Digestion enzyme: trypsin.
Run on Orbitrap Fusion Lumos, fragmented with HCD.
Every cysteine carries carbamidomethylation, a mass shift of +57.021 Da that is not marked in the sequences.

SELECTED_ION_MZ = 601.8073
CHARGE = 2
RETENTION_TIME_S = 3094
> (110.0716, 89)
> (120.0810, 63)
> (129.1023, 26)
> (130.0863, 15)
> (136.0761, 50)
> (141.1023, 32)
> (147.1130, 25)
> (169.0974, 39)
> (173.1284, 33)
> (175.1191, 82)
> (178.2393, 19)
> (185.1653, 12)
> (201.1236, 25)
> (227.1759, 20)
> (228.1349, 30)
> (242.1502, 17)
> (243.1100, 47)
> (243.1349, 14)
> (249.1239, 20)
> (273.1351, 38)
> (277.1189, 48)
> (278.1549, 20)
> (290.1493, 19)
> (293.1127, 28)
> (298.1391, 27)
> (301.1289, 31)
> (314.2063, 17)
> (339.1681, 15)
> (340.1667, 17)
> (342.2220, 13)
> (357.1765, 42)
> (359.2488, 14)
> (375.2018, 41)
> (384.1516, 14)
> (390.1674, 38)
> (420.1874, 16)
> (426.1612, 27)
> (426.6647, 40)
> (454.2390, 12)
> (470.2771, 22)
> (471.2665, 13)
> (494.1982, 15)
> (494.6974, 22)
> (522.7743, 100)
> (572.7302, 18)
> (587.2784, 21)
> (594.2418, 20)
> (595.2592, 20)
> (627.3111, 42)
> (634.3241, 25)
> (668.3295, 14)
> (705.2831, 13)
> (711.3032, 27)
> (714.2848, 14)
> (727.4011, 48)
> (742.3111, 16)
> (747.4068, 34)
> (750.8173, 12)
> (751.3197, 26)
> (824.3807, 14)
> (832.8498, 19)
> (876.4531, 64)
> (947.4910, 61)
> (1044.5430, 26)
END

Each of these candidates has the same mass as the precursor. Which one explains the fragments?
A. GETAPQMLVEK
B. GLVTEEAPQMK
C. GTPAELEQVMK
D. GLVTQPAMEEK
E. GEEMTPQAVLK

GTPAELEQVMK, option C. b and y ions matched to peaks: 2 for A, 2 for B, 8 for C, 1 for D and 1 for E.

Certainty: confident, 99%
Peak labels:
129.1023: y1-H2O
130.0863: y1-NH3
147.1130: y1
228.1349: a3
278.1549: y2
298.1391: int. PAE
339.1681: int. EQV-H2O
357.1765: int. EQV
522.7743: y9++
634.3241: y5
668.3295: int. PAELEQ
747.4068: y6
876.4531: y7
947.4910: y8
1044.5430: y9